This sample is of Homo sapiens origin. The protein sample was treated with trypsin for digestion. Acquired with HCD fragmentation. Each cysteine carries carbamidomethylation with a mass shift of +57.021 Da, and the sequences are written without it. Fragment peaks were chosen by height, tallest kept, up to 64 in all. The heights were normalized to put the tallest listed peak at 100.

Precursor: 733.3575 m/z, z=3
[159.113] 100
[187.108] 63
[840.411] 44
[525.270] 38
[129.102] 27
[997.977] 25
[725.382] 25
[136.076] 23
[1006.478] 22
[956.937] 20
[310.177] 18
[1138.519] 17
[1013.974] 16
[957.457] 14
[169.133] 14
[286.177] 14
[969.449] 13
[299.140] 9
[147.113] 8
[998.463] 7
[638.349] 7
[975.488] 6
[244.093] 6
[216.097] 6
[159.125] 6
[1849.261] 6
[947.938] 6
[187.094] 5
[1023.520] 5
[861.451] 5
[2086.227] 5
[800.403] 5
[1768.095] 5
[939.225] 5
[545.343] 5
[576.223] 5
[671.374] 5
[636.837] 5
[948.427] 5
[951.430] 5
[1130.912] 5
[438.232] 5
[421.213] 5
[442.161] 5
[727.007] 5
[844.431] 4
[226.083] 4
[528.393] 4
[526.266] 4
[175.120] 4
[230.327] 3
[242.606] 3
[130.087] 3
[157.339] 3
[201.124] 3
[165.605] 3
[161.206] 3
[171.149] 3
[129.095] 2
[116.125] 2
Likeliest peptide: SVVSLKNEEENEN(+0.98)SISQYK - almost certain
Mods: deamidation on N13 | Formula: C92H148N24O38 | Error: +5.5 ppm | Explained intensity: 71% | Bond coverage: 10 of 18 | Source protein: Small ribosomal subunit protein mS35 (MRPS35, P82673) | Taxon: Homo sapiens | Order taken from the database: S1-V2, S4-N11
Interpreted peaks:
129.102: y1-18
130.087: y1-17
136.076: imm(Y)
147.113: y1
159.113: a2
187.108: b2
201.124: int. SL
216.097: int. SQ
226.083: int. NE-18
244.093: int. NE
286.177: b3
310.177: y2
421.213: y3-17
438.232: y3
525.270: y4
638.349: y5
725.382: y6
840.411: y7
947.938: y16-18(2+)
948.427: y16-17(2+)
951.430: y8-18
956.937: y16(2+)
969.449: y8
997.977: y17-17(2+)
1006.478: y17(2+)